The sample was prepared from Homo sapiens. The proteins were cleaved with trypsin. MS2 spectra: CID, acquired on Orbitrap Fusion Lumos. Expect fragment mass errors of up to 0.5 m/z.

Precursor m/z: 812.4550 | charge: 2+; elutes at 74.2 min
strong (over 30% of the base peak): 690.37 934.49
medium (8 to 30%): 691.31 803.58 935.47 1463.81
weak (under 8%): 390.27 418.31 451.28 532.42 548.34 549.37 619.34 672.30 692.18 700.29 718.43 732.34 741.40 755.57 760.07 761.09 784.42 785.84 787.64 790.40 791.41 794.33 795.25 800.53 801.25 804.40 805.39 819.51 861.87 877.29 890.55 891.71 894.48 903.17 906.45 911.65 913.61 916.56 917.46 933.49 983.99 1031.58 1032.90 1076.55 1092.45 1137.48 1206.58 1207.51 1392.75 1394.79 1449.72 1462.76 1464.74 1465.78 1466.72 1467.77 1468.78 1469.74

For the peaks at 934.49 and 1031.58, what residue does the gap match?
The interval measures 97.09 and matches proline (P), residue mass 97.05.

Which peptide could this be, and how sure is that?
[+304.2071]-LNSVTDPTGFLR 99%

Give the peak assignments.
690.37 y6, 934.49 b6, 691.31 y6 M+1, 935.47 b6 M+1, 803.58 p-H2O++, 1206.58 y11, 718.43 b4, 418.31 b1, 906.45 y8, 619.34 b3, 672.30 y6-H2O, 700.29 b4-H2O, 532.42 b2, 1207.51 y11 M+1, 1031.58 b7

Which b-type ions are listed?
b1, b2, b3, b4, b6 and b7.